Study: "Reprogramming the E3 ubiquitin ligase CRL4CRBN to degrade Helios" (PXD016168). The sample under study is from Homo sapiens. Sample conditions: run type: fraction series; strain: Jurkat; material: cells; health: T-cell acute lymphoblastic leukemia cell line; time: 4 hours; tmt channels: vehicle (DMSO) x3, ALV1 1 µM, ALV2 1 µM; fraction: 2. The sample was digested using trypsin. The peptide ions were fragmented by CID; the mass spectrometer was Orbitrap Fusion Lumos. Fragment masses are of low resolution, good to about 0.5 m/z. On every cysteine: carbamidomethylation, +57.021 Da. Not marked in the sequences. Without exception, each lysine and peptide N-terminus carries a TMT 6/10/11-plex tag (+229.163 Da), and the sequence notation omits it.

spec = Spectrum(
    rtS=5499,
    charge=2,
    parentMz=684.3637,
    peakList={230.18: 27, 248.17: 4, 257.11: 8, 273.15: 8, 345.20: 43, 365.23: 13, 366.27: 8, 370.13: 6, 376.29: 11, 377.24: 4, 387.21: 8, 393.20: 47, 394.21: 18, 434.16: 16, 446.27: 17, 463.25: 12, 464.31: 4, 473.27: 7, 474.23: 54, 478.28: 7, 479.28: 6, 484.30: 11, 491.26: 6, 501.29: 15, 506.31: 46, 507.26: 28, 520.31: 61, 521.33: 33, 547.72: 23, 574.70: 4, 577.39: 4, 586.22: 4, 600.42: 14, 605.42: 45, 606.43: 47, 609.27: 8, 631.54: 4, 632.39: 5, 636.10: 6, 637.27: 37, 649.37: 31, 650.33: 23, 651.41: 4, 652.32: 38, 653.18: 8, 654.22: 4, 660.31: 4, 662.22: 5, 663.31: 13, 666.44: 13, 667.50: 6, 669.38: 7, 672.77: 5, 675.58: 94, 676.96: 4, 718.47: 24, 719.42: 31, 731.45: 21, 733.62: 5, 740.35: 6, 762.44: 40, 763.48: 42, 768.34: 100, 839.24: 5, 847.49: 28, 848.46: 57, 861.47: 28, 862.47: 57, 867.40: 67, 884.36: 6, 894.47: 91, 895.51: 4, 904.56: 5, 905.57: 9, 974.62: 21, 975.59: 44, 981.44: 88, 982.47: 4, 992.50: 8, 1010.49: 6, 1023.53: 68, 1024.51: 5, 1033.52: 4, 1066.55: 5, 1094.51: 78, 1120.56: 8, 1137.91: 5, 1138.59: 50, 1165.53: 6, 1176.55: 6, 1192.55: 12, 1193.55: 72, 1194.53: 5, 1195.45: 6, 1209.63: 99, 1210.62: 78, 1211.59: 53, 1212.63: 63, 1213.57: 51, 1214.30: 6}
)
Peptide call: DEYMVNLVR
Posterior probability: 99%
Chemical formula: C57[13C]4H99N14[15N]O18S | Theoretical neutral mass: 1366.7118 Da | Cleavages seen: 8 of 8 | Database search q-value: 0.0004 | From protein: Large ribosomal subunit protein mL39 (MRPL39, Q9NYK5) | Protein positions: 160-168 | Protein's organism: Homo sapiens
Fragment matches:
257.11	y2-NH3
345.20	b1
387.21	y3
446.27	a2
474.23	b2
484.30	y4-NH3
501.29	y4
600.42	y5
609.27	a3
637.27	b3
675.58	precursor-H2O++
731.45	y6
740.35	a4
768.34	b4
867.40	b5
894.47	y7
895.51	y7 isotope
981.44	b6
982.47	b6 isotope
1023.53	y8
1024.51	y8 isotope
1066.55	a7
1094.51	b7
1176.55	b8-NH3
1193.55	b8
1194.53	b8 isotope